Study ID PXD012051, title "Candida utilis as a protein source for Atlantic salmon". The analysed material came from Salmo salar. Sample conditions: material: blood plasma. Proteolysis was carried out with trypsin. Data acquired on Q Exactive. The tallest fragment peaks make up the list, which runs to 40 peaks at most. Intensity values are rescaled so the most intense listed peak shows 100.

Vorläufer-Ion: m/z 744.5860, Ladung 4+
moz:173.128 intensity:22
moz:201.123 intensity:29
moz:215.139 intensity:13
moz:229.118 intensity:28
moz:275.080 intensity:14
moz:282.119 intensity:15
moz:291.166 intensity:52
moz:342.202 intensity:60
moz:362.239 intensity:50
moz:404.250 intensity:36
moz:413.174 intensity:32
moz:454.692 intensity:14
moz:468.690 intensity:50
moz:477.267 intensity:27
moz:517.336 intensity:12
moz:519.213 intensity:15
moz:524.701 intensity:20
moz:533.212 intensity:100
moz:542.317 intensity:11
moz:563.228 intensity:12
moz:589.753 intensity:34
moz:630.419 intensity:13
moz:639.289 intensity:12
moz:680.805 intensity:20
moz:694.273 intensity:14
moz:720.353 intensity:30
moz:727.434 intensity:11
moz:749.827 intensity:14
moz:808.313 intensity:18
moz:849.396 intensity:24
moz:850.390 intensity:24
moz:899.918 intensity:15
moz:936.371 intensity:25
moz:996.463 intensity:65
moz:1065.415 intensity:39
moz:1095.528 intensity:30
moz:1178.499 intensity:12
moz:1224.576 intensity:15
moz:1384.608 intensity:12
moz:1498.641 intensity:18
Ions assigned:
y3 +SKK: 362.239
y4 +N(deam): 477.267
y6 +NE: 720.353
y7 +E: 849.396
y8 +F: 996.463
y9 +V: 1095.528
y10 +E: 1224.576
y11 +C(cam): 1384.608
y12 +N: 1498.641
y12++: 749.827
b3 +GSH: 282.119
b6 +SHG: 563.228
b7 +M: 694.273
b9 +GG: 808.313
b10 +Q: 936.371
b10++: 468.690
b11 +E: 1065.415
b11++: 533.212
b12 +I: 1178.499
b12++: 589.753
b13++ +V: 639.289
b11-NH3++: 524.701
b14-H2O++: 680.805
int VT-CO: 173.128
int VT: 201.123
int EV: 229.118
int NC(cam): 275.080
int EIV: 342.202
What it could be: {"GSHSHGMGGQEIVTVNC(cam)EVFENEN(deam)SKK": "95%"}
PTMs: carbamidomethylation on C17 and deamidation on N24; Molecular formula: C122H191N37O46S2; Calculated mass: 2974.3185 Da; Share of listed intensity explained: 77%; Backbone bonds with an ion: 17 of 26; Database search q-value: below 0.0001; Source protein: Fetuin B (fetub, A0A1S3KK24); Protein positions: 236-262